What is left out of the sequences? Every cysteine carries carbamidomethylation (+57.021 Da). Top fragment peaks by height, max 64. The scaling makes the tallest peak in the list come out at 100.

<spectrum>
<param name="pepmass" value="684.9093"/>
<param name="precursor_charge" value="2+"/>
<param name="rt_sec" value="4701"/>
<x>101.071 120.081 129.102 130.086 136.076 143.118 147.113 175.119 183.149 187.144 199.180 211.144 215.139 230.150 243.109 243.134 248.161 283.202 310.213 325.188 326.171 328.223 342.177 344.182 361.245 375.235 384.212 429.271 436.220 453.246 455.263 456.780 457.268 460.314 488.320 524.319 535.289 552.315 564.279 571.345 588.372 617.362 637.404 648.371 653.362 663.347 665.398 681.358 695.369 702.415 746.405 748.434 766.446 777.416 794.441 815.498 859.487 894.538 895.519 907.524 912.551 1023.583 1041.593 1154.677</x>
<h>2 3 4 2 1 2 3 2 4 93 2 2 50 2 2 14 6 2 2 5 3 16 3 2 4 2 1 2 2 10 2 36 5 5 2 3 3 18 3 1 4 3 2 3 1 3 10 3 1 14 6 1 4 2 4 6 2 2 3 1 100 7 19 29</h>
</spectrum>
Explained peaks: 147.113 y(1) | 248.161 y(2) | 361.245 y(3) | 460.314 y(4) | 588.372 y(5) | 702.415 y(6) | 815.498 y(7) | 912.551 y(8) | 456.780 y(8)++ | 1041.593 y(9) | 1154.677 y(10) | 215.139 b(2) | 328.223 b(3) | 457.268 b(4) | 129.102 y(1)-H2O | 130.086 y(1)-NH3 | 230.150 y(2)-H2O | 571.345 y(5)-NH3 | 894.538 y(8)-H2O | 895.519 y(8)-NH3 | 1023.583 y(9)-H2O | 310.213 b(3)-H2O | 187.144 a(2) | 429.271 a(4) | 183.149 int(PL-CO) | 211.144 int(PL) | 243.109 int(NQ) | 243.134 int(LE) | 325.188 int(PLN) | 342.177 int(NQV) | 453.246 int(PLNQ) | 455.263 int(LNQV) | 552.315 int(PLNQV) | 665.398 int(PLNQVI) | 101.071 imm(Q)
Putative peptide: TILEPLNQVITK
How sure: 0.99
PTMs: none
Molecular formula: C62H109N15O19
Mass error: +1.2 ppm
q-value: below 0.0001
From protein: Fructokinase-like 2 (KIW84_023860, A0A9D4YIK8)
Residues the ladder does not order: T1-I2

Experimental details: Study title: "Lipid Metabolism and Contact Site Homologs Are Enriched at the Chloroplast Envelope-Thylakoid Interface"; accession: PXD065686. The sample under study is from Lathyrus oleraceus. Conditions of this sample: material: chloroplast membrane fraction; extract: sucrose gradient membrane fraction, in-gel tryptic digest. Enzyme used for proteolysis: trypsin. Run on Orbitrap Eclipse.